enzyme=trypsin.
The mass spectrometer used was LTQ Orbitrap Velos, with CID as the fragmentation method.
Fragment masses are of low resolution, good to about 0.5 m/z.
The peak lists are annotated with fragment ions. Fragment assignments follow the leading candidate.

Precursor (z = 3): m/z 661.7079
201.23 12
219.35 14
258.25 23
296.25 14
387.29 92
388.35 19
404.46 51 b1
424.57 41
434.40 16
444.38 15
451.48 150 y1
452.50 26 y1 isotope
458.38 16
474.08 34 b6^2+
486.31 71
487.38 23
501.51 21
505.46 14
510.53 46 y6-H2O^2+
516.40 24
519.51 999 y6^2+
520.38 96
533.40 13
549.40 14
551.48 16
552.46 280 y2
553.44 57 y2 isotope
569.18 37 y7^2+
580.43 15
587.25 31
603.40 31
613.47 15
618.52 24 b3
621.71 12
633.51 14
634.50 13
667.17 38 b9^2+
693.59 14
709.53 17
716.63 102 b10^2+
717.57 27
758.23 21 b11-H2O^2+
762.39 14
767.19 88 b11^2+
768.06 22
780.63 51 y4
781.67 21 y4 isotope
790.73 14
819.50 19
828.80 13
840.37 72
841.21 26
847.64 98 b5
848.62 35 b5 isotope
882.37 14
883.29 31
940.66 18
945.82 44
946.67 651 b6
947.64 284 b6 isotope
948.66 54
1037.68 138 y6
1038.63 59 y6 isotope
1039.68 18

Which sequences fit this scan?
(itraq8)-VTLNDVPC(cam)EVTK(itraq8) (near certain, 99%)

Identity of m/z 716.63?
The ion b10^2+ gives the peak at m/z 716.63; it corresponds to the first 10 residues (VTLNDVPCEV), charge 2+.

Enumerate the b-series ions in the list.
b1, b3, b5, b6, b9, b10 and b11.

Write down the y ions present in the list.
y1, y2, y4, y6 and y7.